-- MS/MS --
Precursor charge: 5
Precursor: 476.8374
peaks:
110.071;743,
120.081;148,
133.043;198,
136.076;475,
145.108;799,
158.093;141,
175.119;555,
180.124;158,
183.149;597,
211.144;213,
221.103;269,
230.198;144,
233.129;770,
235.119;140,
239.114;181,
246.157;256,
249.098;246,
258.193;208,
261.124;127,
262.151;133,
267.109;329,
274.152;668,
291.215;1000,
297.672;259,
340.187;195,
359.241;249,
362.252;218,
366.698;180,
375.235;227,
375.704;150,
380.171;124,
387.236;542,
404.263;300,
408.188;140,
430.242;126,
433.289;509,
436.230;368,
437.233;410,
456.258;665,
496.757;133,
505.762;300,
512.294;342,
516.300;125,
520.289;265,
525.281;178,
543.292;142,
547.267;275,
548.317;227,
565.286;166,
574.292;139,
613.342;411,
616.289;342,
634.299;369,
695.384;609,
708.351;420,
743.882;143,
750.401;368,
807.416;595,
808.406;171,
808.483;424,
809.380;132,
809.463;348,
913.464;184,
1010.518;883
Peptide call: [iTRAQ4plex]-EIC[Carbamidomethyl]SPYPIEHPYHTHISR
Chance of being right: 0.99
Modifications: an iTRAQ 4-plex tag on the N-terminus and carbamidomethylation on C3
Calculated monoisotopic mass: 2379.1552 Da
Explained intensity: 60%
Bonds covered: 14 of 17
Protein match: Sperm-associated microtubule inner protein 4 (Spmip4, Q9D5Y0)
Residues: 139-156
Precursor neutral mass: 2379.151 Da
Peaks accounted for:
* 110.071 = Imm-H
* 133.043 = Imm-C(cam)
* 136.076 = Imm-Y
* 145.108 = tag ion
* 158.093 = y1-17
* 175.119 = y1
* 183.149 = internal PI-28
* 211.144 = internal PI
* 221.103 = internal HT-18
* 233.129 = internal PY-28
* 235.119 = internal HP
* 239.114 = internal HT
* 246.157 = a1
* 249.098 = internal EH-18
* 261.124 = internal PY
* 262.151 = y2
* 267.109 = internal EH
* 274.152 = b1
* 340.187 = internal PIE
* 359.241 = a2
* 366.698 = y6-18(2+)
* 375.235 = y3
* 375.704 = y6(2+)
* 387.236 = b2
* 496.757 = y8-18(2+)
* 505.762 = y8(2+)
* 512.294 = y4
* 547.267 = b3
* 565.286 = y9-18(2+)
* 574.292 = y9(2+)
* 613.342 = y5
* 616.289 = b4-18
* 634.299 = b4
* 743.882 = y12(2+)
* 750.401 = y6
* 913.464 = y7
* 1010.518 = y8

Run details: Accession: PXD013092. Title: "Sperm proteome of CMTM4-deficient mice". Sampled organism(s): Mus musculus. The proteins were cleaved with trypsin. Data acquired on Q Exactive.